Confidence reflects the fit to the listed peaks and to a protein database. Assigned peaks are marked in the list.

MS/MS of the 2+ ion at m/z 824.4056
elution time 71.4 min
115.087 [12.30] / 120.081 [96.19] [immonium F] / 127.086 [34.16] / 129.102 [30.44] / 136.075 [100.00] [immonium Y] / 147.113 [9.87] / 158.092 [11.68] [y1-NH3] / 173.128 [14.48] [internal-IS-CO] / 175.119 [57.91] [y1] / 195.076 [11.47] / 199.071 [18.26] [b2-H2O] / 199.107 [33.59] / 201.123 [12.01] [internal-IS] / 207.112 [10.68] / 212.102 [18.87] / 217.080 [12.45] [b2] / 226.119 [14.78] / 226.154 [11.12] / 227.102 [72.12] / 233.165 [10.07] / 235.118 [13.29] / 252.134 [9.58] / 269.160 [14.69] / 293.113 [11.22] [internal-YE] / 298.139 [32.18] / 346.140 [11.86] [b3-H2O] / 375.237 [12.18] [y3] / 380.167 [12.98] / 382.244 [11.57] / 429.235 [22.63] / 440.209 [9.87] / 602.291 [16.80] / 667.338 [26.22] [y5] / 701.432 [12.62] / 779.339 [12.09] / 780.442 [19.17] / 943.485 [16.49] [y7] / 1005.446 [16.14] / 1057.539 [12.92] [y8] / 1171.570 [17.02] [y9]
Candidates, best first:
- ESFLNNYIYEISR: 0.99
Mods: none
Theoretical neutral mass: 1646.7940 Da
Intensity explained: 48%
Bond coverage: 7 of 12
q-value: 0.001
Protein: Afamin (AFM, A0A6I9IGR6)
Organism: Vicugna pacos
Precursor neutral mass: 1646.797 Da
Order not shown by the fragments: E1-S2, F3-L4, Y7-I8, Y9-E10, I11-S12

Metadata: Organism of origin: Vicugna pacos. Sample conditions: material: follicular fluid; time: preovulatory (7-9 mm follicles). Peptides were generated by digestion with trypsin. Acquisition details: instrument Q Exactive, fragmentation HCD.